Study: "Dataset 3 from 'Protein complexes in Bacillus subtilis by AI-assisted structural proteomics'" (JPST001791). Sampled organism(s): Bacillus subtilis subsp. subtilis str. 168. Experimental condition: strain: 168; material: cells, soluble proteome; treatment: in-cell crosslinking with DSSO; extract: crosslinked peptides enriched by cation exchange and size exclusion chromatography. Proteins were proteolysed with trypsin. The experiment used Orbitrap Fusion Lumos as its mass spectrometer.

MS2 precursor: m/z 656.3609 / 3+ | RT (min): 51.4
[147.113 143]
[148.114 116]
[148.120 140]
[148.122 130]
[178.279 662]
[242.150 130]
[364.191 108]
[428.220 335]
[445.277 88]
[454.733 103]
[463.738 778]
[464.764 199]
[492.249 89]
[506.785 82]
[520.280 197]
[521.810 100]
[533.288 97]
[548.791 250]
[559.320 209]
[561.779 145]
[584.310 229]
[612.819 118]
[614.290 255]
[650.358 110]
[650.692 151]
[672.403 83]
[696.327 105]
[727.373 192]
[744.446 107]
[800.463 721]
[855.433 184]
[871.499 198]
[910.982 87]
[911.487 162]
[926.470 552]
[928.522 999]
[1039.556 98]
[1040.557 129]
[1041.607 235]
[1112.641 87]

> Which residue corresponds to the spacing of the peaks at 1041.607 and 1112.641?
Here the gap is 71.034, a match for alanine (A) with its residue mass of 71.037.

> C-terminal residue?
Lysine, K.

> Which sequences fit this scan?
ERGAAEIQAIGAGALNQAVK
Confidence in the match: 99%
Other candidates: none close

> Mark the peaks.
y1 at 147.113 | int(IQ) at 242.150 | b7 2+ at 364.191 | b8 2+ at 428.220 | y4 at 445.277 | b9-H2O 2+ at 454.733 | b9 2+ at 463.738 | y10 2+ at 464.764 | b10 2+ at 520.280 | b11 2+ at 548.791 | y5 at 559.320 | b12 2+ at 584.310 | b13 2+ at 612.819 | b6 at 614.290 | p-H2O 3+ at 650.358 | p-NH3 3+ at 650.692 | y6 at 672.403 | b7 at 727.373 | y8 at 800.463 | b8 at 855.433 | y9 at 871.499 | b19 2+ at 910.982 | y10-NH3 at 911.487 | b9 at 926.470 | y10 at 928.522 | b10 at 1039.556 | y11 at 1041.607 | y12 at 1112.641

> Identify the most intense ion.
m/z 928.522 is identified as y10, representing the last 10 residues (GAGALNQAVK), charge 1+.